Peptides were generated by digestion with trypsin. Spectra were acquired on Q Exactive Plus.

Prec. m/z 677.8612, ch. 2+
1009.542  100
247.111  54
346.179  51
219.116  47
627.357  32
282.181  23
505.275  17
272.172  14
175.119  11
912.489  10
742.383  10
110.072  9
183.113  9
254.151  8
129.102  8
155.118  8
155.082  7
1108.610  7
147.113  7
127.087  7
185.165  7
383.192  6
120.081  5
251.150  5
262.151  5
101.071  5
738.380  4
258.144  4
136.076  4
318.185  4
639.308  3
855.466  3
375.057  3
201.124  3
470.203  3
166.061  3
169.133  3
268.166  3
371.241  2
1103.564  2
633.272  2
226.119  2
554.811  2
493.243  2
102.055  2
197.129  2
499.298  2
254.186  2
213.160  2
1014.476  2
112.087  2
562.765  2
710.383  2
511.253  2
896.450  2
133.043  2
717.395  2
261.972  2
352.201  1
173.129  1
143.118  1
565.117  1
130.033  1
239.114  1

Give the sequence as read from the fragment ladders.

The precursor appears at m/z 677.8612 with charge 2+; its neutral mass is 1353.708 Da.

For the y series, read from the C-terminus and start from water plus a proton (19.018):
y1 175.119: +156.101 = R
y2 272.172: +97.053 = P
y3 371.241: +99.069 = V
y4 499.298: +128.057 = Q
y ion 627.357: +128.059 = maybe Q, or A + G; order not shown
y ion 742.383: +115.026 = D
y ion 855.466: +113.083 = L/I
y ion 912.489: +57.023 = G
y ion 1009.542: +97.053 = P
y ion 1108.610: +99.068 = V
Delta mass, final y ion to intact peptide (MH+): 246.11 = maybe M(+15.99) + V; order not shown

Reading the b ions from the N-terminus, with a proton (1.007) as the start:
b2 247.111: +246.104 = maybe M(+15.99) + V; order not shown
b3 346.179: +99.068 = V

Reading, N- to C-terminus: [246.104]VPGLD[128.059]QVPR (unresolved stretches are given as masses). L stands for leucine or isoleucine, which have the same mass.

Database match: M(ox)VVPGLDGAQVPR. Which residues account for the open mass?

M(ox)V accounts for the 246.104 gap (calc. 246.104).
GA accounts for the 128.059 gap (calc. 128.059).
Total: 1353.707 Da calculated, 1353.708 Da from the precursor.

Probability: 99%
What each peak is: [(1009.542, "y10"), (247.111, "b2"), (346.179, "b3"), (219.116, "a2"), (627.357, "y6"), (282.181, "b3-CH4SO"), (505.275, "y10++"), (272.172, "y2"), (175.119, "y1"), (912.489, "y9"), (742.383, "y7"), (183.113, "b2-CH4SO"), (254.151, "internal-VPG"), (155.082, "internal-PG"), (1108.610, "y11"), (127.087, "internal-PG-CO"), (383.192, "internal-PGLD"), (101.071, "imm Q"), (318.185, "a3"), (855.466, "y8"), (169.133, "internal-VP-CO"), (268.166, "internal-PGL"), (371.241, "y3"), (554.811, "y11++"), (197.129, "internal-VP"), (499.298, "y4"), (112.087, "imm R-NH3"), (511.253, "internal-PGLDGA")]